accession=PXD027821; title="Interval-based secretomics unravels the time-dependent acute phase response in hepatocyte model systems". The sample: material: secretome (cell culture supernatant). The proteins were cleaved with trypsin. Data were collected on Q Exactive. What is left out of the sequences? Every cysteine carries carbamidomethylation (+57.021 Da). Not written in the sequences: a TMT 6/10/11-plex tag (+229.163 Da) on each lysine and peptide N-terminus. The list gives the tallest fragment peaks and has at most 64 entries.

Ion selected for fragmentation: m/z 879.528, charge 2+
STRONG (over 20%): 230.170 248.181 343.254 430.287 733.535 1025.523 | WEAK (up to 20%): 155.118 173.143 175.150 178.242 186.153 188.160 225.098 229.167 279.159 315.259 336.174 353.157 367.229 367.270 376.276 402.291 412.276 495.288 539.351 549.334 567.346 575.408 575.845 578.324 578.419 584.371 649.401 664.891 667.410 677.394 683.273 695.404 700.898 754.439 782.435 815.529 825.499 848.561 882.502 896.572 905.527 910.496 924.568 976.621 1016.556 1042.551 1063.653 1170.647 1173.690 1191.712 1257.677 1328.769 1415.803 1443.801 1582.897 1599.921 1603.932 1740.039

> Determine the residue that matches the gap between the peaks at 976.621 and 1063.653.
A gap of 87.032 fits serine (S), residue mass 87.032.

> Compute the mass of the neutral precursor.
1757.041 Da = 2 × (m/z − 1.00728).

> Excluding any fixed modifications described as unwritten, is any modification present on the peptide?
No reportable modification.

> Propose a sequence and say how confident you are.
ISHQSQDKK 99%

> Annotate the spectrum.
[(376.276, "y1+ +K"), (733.535, "y2+ +K"), (848.561, "y3+ +D"), (976.621, "y4+ +Q"), (1063.653, "y5+ +S"), (1191.712, "y6+ +Q"), (1328.769, "y7+ +H"), (664.891, "y7++"), (1415.803, "y8+ +S"), (343.254, "b1+ +I"), (430.287, "b2+ +S"), (567.346, "b3+ +H"), (695.404, "b4+ +Q"), (782.435, "b5+ +S"), (910.496, "b6+ +Q"), (1025.523, "b7+ +D"), (1173.690, "y6-H2O+"), (412.276, "b2-H2O+"), (549.334, "b3-H2O+"), (677.394, "b4-H2O+"), (315.259, "a1+"), (402.291, "a2+"), (539.351, "a3+"), (667.410, "a4+"), (754.439, "a5+"), (882.502, "a6+"), (225.098, "SH internal"), (353.157, "SHQ internal"), (230.170, "intact tag")]